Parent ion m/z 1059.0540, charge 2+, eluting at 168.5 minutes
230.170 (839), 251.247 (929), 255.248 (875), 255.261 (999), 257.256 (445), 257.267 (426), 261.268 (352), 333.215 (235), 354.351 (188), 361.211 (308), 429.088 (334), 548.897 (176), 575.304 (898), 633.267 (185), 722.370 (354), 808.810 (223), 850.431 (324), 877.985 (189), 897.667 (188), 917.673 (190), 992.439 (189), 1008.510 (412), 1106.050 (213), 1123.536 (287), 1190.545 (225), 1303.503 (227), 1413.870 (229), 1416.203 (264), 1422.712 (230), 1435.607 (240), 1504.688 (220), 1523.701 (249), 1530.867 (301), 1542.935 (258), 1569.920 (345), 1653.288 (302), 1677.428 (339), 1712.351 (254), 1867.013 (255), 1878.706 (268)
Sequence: [TMT6plex]-MVDFAGWSMPVQYK[TMT6plex], 90%
Molecular formula: C93[13C]8H151N19[15N]2O24S2
Monoisotopic mass: 2116.0891 Da
Intensity explained: 23%
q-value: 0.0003
From protein: Aminomethyltransferase (A0A3Q2CTK3)
Protein positions: 59-72
Neutral mass: 2116.093 Da
Stretches of unproven order: V2-D3, A5-G6, W7-S8, M9-K14
Matched peaks: b3 = 575.304; tag ion = 230.170; b4 = 722.370; b6 = 850.431; b1 = 361.211; b8 = 1123.536; a1 = 333.215

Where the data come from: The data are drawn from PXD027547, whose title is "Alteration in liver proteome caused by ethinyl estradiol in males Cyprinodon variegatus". Source species: Cyprinodon variegatus. Conditions of this sample: run type: fraction series; material: liver; sex: male; TMT mix: 5 ethinyl estradiol 100 ng/L pools and 5 solvent control (DMSO) pools; time: 7 days exposure. Digestion: trypsin. Analysis was carried out on LTQ Orbitrap Elite.